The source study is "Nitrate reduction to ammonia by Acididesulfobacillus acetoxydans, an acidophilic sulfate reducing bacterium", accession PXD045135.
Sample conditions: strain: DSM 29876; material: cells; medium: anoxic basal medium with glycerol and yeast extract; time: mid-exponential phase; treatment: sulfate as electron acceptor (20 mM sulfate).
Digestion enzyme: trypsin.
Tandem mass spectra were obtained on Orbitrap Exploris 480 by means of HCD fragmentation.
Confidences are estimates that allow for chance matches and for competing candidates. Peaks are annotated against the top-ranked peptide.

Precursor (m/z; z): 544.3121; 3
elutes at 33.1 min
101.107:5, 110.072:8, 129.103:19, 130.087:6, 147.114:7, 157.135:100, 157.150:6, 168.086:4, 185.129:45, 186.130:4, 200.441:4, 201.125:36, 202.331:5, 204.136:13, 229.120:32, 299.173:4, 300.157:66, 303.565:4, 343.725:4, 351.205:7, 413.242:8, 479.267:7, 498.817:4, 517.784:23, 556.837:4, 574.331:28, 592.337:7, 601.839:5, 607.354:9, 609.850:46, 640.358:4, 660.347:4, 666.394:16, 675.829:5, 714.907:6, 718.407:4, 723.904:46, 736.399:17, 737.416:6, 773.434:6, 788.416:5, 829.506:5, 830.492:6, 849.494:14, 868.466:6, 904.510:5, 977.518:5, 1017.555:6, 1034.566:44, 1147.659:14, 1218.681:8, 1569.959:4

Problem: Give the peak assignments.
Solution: y1 = 147.11, y2 = 204.14, y3 = 351.21, y4 = 479.27, y5 = 607.35, y6 = 736.40, y7 = 849.49, y9 = 1034.57, y9^2+ = 517.78, y10 = 1147.66, y10^2+ = 574.33, y11 = 1218.68, y11^2+ = 609.85, y12^2+ = 666.39, y13^2+ = 723.90, b2 = 185.13, b3 = 300.16, b4 = 413.24, y1-H2O = 129.10, y1-NH3 = 130.09, y6-H2O = 718.41, y9-NH3 = 1017.56, y13-H2O^2+ = 714.91, a2 = 157.14, int LD-CO = 201.13, int LD = 229.12, int LGQ = 299.17, immonium K = 101.11, b2 M+1 = 186.13

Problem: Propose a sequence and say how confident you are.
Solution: ALDIALGQIEKQFGK, probability 99%

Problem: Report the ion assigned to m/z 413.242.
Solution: The m/z 413.242 peak is b4, meaning the first 4 residues (ALDI), charge 1+.

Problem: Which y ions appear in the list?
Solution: y1, y2, y3, y4, y5, y6, y7, y9, y10, y11, y12 and y13.

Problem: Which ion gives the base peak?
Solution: It is a2 at m/z 157.135: the first 2 residues (AL), charge 1+, minus CO.

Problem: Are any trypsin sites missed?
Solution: 1, located after K11.